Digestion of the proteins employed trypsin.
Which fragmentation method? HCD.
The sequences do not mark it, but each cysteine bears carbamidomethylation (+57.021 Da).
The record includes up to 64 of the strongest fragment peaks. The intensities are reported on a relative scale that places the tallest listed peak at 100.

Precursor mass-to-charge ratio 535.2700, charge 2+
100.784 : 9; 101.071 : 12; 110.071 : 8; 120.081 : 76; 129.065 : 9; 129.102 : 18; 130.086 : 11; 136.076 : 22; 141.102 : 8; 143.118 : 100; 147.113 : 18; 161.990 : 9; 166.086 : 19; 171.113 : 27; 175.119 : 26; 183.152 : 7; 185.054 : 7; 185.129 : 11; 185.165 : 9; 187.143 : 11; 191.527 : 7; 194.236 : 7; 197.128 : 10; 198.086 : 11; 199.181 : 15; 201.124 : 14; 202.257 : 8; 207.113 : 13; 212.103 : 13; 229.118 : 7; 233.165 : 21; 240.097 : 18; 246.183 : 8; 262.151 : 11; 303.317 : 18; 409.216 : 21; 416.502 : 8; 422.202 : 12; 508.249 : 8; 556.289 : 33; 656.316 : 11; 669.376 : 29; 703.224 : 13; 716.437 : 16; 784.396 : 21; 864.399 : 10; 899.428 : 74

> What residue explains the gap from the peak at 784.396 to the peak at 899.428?
The step is 115.032; aspartate (D) has residue mass 115.027 and matches it.

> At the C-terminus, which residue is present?
Arginine, i.e. R.

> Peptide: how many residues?
Its length is 9 residues.

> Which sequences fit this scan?
GIDDLFFSR
P(correct): 99%
Competing matches: none found

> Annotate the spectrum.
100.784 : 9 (unknown); 101.071 : 12 (unknown); 110.071 : 8 (unknown); 120.081 : 76 (Imm-F); 129.065 : 9 (unknown); 129.102 : 18 (unknown); 130.086 : 11 (unknown); 136.076 : 22 (unknown); 141.102 : 8 (unknown); 143.118 : 100 (a2); 147.113 : 18 (unknown); 161.990 : 9 (unknown); 166.086 : 19 (unknown); 171.113 : 27 (b2); 175.119 : 26 (y1); 183.152 : 7 (unknown); 185.054 : 7 (unknown); 185.129 : 11 (unknown); 185.165 : 9 (unknown); 187.143 : 11 (unknown); 191.527 : 7 (unknown); 194.236 : 7 (unknown); 197.128 : 10 (unknown); 198.086 : 11 (unknown); 199.181 : 15 (unknown); 201.124 : 14 (ID-CO internal); 202.257 : 8 (unknown); 207.113 : 13 (unknown); 212.103 : 13 (unknown); 229.118 : 7 (ID internal); 233.165 : 21 (unknown); 240.097 : 18 (unknown); 246.183 : 8 (unknown); 262.151 : 11 (y2); 303.317 : 18 (unknown); 409.216 : 21 (y3); 416.502 : 8 (unknown); 422.202 : 12 (unknown); 508.249 : 8 (unknown); 556.289 : 33 (y4); 656.316 : 11 (unknown); 669.376 : 29 (y5); 703.224 : 13 (unknown); 716.437 : 16 (unknown); 784.396 : 21 (y6); 864.399 : 10 (unknown); 899.428 : 74 (y7)